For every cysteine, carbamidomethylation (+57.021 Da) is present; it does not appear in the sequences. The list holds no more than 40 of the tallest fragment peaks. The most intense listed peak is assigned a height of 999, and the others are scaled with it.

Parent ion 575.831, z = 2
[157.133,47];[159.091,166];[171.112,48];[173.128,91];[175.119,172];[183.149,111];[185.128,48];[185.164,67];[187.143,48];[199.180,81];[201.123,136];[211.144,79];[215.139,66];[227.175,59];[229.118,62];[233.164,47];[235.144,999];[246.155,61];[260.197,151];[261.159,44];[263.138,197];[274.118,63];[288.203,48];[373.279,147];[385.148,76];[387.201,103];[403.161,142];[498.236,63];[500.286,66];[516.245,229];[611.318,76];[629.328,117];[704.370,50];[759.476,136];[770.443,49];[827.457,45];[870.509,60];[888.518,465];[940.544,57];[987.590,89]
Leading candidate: YVESWIIIK 99%
Mods: none; Theoretical neutral mass: 1149.6434 Da; Backbone bonds with an ion: 5 of 8; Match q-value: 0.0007; Protein: D-glycerate 3-kinase, chloroplastic (LOC104239031, A0A1U7XQG9); Neutral mass: 1149.647 Da
What each peak is:
[157.133,47] (?);[159.091,166] (immonium W);[171.112,48] (?);[173.128,91] (?);[175.119,172] (?);[183.149,111] (?);[185.128,48] (?);[185.164,67] (?);[187.143,48] (?);[199.180,81] (int. II-CO);[201.123,136] (int. VE-CO);[211.144,79] (?);[215.139,66] (?);[227.175,59] (int. II);[229.118,62] (int. VE);[233.164,47] (?);[235.144,999] (a2+);[246.155,61] (?);[260.197,151] (y2+);[261.159,44] (?);[263.138,197] (b2+);[274.118,63] (int. SW);[288.203,48] (?);[373.279,147] (y3+);[385.148,76] (int. ESW-H2O);[387.201,103] (int. SWI);[403.161,142] (int. ESW);[498.236,63] (?);[500.286,66] (int. SWII);[516.245,229] (int. ESWI);[611.318,76] (?);[629.328,117] (?);[704.370,50] (?);[759.476,136] (y6+);[770.443,49] (?);[827.457,45] (?);[870.509,60] (y7-H2O+);[888.518,465] (y7+);[940.544,57] (?);[987.590,89] (y8+)

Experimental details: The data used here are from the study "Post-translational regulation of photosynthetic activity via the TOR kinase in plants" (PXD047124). The sample is from Nicotiana benthamiana. Recorded for this sample: material: leaf; treatment: biotin labelling; time: 2 h; extract: streptavidin enrichment of biotinylated proteins. Enzyme used for proteolysis: trypsin. The measurements used Q Exactive as the mass spectrometer and HCD for fragmentation.